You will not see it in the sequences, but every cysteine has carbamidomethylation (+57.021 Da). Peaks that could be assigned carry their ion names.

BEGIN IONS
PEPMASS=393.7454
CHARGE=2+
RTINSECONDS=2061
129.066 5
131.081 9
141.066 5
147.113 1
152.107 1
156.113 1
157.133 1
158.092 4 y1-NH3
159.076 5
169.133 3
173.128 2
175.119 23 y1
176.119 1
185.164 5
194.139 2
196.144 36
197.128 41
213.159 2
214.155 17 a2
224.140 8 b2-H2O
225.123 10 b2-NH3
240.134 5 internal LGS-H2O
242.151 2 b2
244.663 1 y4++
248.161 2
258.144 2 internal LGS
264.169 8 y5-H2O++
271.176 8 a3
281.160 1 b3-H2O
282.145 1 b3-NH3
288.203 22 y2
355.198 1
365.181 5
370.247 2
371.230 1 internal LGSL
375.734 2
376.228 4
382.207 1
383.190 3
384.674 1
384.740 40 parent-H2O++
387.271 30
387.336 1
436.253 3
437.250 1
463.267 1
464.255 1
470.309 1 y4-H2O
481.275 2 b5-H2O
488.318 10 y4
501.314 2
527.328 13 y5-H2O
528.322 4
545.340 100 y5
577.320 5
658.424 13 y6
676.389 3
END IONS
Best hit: QLGSLLR
Match confidence: 0.95
Alternatives: nothing close
Modifications: none; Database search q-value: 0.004; Residues the ladder does not order: S4-L5

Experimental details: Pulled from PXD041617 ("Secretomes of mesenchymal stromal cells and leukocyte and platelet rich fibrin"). Species sampled: Homo sapiens. The sample: material: L-PRF conditioned medium; extract: conditioned medium, 3 kDa ultrafiltration. Digestion: trypsin. The mass spectrometer used was LTQ Orbitrap Elite, with HCD as the fragmentation method.